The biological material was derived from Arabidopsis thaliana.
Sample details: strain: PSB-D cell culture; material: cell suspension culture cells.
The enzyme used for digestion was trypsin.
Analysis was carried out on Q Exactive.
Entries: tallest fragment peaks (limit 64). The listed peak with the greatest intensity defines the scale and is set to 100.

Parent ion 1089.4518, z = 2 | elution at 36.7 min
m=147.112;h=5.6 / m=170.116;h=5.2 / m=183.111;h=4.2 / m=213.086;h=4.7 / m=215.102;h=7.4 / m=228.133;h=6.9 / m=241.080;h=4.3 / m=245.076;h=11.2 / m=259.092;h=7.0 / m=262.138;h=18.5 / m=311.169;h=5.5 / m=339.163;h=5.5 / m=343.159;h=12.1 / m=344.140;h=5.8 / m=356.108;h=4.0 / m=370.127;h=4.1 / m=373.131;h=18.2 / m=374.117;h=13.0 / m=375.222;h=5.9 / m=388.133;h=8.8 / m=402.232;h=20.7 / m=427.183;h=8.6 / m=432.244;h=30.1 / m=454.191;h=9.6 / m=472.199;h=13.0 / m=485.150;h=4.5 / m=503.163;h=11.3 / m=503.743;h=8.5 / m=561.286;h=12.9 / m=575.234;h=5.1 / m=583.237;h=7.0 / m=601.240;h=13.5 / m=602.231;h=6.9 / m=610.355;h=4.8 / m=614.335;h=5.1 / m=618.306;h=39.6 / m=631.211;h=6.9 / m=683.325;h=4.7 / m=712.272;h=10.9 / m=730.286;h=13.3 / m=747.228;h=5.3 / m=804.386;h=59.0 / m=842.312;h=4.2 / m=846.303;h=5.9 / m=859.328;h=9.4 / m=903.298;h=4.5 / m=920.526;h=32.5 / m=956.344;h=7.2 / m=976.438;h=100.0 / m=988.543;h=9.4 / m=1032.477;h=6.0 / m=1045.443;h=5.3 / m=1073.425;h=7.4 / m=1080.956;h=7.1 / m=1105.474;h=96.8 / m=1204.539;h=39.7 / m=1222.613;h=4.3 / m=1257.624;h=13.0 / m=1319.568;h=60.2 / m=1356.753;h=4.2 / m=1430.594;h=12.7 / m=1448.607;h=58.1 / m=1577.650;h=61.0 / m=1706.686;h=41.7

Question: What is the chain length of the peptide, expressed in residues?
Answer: 20 residues long.

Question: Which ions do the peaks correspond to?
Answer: 147.112: y1+, 215.102: VD internal, 228.133: b3+, 241.080: EE-H2O internal, 245.076: DE internal, 259.092: EE internal, 262.138: y2+, 343.159: b4+, 356.108: DEE-H2O internal, 374.117: DEE internal, 375.222: y3+, 388.133: EEE internal, 432.244: y4+, 454.191: b5-H2O+, 472.199: b5+, 561.286: y5+, 583.237: b6-H2O+, 601.240: b6+, 618.306: y6+, 712.272: b7-H2O+, 730.286: b7+, 804.386: y7+, 859.328: b8+, 956.344: b9-H2O+, 976.438: y9+, 1073.425: b10+, 1105.474: y10+, 1204.539: y11+, 1319.568: y12+, 1430.594: y13-H2O+, 1448.607: y13+, 1577.650: y14+, 1706.686: y15+

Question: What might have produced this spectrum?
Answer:
1) GAVDEEEEDVEGDWGEGLDK: secure, 99%

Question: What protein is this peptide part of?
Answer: Coatomer subunit alpha-2 (At2g21390, Q9SJT9), residues 828 to 847 (other genes whose proteins hold it: 1).

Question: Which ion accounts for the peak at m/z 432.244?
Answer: Peak m/z 432.244 -> y4+: the last 4 residues (GLDK), charge 1+.

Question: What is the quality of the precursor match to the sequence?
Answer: Computed m/z 1089.4533, giving -1.4 ppm error.